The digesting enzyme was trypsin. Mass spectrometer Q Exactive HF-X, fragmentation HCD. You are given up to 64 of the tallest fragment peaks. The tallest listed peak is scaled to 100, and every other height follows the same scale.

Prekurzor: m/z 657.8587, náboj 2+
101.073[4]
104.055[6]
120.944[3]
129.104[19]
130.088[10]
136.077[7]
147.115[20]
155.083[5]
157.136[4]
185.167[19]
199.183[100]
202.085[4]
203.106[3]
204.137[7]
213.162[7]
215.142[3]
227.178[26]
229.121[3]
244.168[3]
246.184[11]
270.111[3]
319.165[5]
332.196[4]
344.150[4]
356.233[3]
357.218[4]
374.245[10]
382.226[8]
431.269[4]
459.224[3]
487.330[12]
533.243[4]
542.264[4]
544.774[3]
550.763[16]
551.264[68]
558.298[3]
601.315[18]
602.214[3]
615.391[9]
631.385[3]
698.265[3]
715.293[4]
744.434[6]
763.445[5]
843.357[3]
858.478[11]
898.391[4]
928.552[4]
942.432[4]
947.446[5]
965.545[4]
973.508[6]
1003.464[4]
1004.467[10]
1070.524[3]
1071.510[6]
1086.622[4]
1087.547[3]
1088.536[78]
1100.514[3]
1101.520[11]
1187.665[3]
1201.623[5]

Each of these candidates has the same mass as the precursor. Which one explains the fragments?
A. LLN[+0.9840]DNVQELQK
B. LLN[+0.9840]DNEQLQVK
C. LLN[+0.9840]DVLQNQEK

B

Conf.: confident
Peak identities: {"147.115": "y1", "246.184": "y2", "374.245": "y3", "487.330": "y4", "615.391": "y5", "744.434": "y6", "858.478": "y7", "973.508": "y8", "1088.536": "y9", "544.774": "y9²⁺", "1201.623": "y10", "601.315": "y10²⁺", "227.178": "b2", "129.104": "y1-H2O", "130.088": "y1-NH3", "356.233": "y3-H2O", "357.218": "y3-NH3", "1070.524": "y9-H2O", "1071.510": "y9-NH3", "199.183": "a2", "229.121": "internal LN[+0.9840]", "344.150": "internal LN[+0.9840]D", "101.073": "imm. Q"}